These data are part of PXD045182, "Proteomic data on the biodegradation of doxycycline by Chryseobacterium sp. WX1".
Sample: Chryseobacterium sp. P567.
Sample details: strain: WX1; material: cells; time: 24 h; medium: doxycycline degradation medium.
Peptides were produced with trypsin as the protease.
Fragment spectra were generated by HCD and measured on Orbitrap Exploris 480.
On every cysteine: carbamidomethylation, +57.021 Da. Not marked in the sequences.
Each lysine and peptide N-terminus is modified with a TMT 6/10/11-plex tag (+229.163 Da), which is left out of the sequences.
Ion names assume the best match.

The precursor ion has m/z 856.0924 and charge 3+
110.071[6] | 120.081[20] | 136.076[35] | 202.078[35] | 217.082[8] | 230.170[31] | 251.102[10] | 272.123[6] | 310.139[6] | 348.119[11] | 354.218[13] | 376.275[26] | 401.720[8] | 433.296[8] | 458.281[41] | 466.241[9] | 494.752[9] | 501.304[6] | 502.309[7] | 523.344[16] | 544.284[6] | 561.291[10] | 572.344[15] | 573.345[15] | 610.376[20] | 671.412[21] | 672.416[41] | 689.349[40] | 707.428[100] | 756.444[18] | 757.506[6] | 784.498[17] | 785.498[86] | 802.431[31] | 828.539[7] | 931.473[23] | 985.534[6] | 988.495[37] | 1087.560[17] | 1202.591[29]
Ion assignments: 376.275 is y1 +K, 523.344 is y2 +F, 610.376 is y3 +S, 707.428 is y4 +P, 354.218 is y4 2+, 985.534 is y6 +MF, 561.291 is b3 +AME, 689.349 is b4 +Q, 802.431 is b5 +I, 931.473 is b6 +E, 988.495 is b7 +G, 1087.560 is b8 +V, 1202.591 is b9 +D, 217.082 is int. SE, 251.102 is int. YS, 272.123 is int. GVD, 348.119 is int. SEM, 120.081 is immonium F, 136.076 is immonium Y, 230.170 is whole tag
Peptide: AMEQIEGVDYSEMFPSFK (prob. 0.99)
Modifications: only the fixed ones
Chemical formula: C110[13C]8H178N22[15N]2O35S2
Error: +0.7 ppm
Matched intensity: 57%
Backbone bonds with an ion: 12 of 17
Protein: Large ribosomal subunit protein uL10 (rplJ, A0A411DI83)
Position in protein: 61-78
Observed mass: 2565.255 Da